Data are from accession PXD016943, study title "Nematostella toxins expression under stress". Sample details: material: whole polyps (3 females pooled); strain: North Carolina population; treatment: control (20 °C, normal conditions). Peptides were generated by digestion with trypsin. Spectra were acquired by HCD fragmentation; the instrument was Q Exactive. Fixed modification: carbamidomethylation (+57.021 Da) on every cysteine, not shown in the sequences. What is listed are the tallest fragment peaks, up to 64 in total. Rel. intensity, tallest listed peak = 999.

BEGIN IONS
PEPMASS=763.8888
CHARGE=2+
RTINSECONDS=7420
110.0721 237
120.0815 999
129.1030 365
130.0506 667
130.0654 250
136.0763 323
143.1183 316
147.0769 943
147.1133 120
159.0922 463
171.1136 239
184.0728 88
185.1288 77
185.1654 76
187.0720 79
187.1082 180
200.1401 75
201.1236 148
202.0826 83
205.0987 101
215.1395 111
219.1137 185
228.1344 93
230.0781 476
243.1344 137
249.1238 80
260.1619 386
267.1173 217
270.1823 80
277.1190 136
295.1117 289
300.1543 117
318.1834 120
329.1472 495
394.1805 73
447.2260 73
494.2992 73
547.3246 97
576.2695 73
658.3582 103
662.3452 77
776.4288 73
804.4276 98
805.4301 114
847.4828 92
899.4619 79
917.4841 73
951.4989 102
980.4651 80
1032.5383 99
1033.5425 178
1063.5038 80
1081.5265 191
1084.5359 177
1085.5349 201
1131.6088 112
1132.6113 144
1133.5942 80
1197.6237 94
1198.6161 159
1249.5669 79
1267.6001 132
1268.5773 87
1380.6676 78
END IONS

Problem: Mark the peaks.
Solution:
| m/z | ion |
|---|---|
| 120.0815 | imm(F) |
| 147.0769 | y1 |
| 130.0506 | y1-NH3 |
| 159.0922 | imm(W) |
| 260.1619 | y2 |
| 143.1183 | a2 |
| 171.1136 | b2 |
| 1081.5265 | b9 |
| 243.1344 | y2-NH3 |
| 277.1190 | internal FE |
| 1267.6001 | b10 |
| 318.1834 | b3 |
| 951.4989 | y7 |
| 205.0987 | internal GF |
| 804.4276 | y6 |
| 249.1238 | internal FE-CO |
| 576.2695 | b5 |
| 447.2260 | b4 |

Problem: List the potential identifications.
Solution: LGFEEFKETWLQ
Certainty: very strong, 99%
Lower-ranked matches: n/a

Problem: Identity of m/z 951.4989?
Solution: The identity of the m/z 951.4989 peak is y7: the last 7 residues (FKETWLQ), charge 1+.

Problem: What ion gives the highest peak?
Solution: The signal at m/z 120.0815 is annotated imm(F): the immonium ion of phenylalanine.

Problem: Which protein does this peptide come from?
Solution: Uncharacterized protein (NEMVEDRAFT_v1g243450, A7S7W7), residues 569 to 580.

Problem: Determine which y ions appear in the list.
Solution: y1, y2, y6 and y7.